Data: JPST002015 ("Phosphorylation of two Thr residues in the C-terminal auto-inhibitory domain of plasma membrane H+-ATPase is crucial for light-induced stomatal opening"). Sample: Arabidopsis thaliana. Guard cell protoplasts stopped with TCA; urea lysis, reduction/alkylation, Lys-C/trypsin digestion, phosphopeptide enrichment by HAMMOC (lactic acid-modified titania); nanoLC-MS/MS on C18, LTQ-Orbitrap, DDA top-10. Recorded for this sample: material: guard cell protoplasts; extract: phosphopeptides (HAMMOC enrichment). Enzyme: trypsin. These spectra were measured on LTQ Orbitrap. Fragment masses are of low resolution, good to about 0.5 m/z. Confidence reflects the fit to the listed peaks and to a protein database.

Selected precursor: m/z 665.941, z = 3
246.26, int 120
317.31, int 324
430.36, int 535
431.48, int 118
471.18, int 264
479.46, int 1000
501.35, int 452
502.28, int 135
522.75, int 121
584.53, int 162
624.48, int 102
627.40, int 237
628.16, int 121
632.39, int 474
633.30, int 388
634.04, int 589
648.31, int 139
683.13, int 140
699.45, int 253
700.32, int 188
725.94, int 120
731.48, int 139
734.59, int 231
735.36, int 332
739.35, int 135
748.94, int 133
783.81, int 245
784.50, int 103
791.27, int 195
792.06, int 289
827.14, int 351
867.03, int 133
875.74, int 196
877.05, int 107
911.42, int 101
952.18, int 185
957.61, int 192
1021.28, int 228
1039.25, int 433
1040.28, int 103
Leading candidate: KS[+79.9663]GS[+79.9663]WDMSPEVMALAAR (0.90)
Explained intensity: 68%
Cleavages seen: 9 of 16
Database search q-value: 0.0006
Fragment ions: 246.26 = y2, 317.31 = y3, 430.36 = y4, 431.48 = y4 M+1, 471.18 = b8-H3PO4^2+, 479.46 = y9^2+, 501.35 = y5, 502.28 = y5 M+1, 522.75 = y10^2+, 584.53 = b10-H3PO4^2+, 624.48 = b10-H2O^2+, 632.39 = y6, 683.13 = b11^2+, 699.45 = b12-H3PO4^2+, 731.48 = y7, 783.81 = b13^2+, 791.27 = b14-H3PO4^2+, 827.14 = b15-H3PO4^2+, 867.03 = b15-H2O^2+, 875.74 = b15^2+, 911.42 = b16^2+, 952.18 = b7, 957.61 = y9, 1021.28 = b8-H2O, 1039.25 = b8, 1040.28 = b8 M+1